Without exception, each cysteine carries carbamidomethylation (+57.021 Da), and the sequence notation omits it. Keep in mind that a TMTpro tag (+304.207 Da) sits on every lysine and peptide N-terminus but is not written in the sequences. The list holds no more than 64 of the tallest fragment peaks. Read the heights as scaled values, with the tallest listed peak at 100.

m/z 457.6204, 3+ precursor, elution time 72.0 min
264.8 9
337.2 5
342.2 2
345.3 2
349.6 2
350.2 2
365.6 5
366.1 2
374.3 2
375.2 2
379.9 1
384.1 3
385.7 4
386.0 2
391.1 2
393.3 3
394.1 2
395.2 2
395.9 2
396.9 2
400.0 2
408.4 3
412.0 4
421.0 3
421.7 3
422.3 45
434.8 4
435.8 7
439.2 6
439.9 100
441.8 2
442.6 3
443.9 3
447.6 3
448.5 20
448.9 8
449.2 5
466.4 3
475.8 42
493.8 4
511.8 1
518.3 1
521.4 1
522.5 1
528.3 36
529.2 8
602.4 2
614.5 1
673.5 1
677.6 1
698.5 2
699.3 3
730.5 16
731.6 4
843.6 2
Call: ALLAGIPQQR
Confidence: 90%
Other possibilities: n/a
Calculated monoisotopic mass: 1369.8366 Da | Mass error: +2.0 ppm | Intensity explained: 30% | Bonds covered: 4 of 9 | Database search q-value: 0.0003 | Protein match: Putative DNA-binding protein (KY5_3882c, A0A291QAS1) | Taxon: Streptomyces formicae | Measured neutral mass: 1369.839 Da
Interpreted peaks: b6^2 (422.3) | y4 (528.3) | b5 (730.5) | y4^2 (264.8) | y4 iso1 (529.2) | b5 iso1 (731.6) | y6^2 (349.6) | y8^2 (441.8)

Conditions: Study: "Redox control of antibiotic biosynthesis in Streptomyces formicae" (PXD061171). Sample source (organism): Streptomyces formicae. Experimental condition: material: whole-cell biomass; medium: SFM agar; time: 5 days growth. Digestion: trypsin. MS/MS on Orbitrap Eclipse, fragmentation by CID. Fragment masses are of low resolution, good to about 0.5 m/z.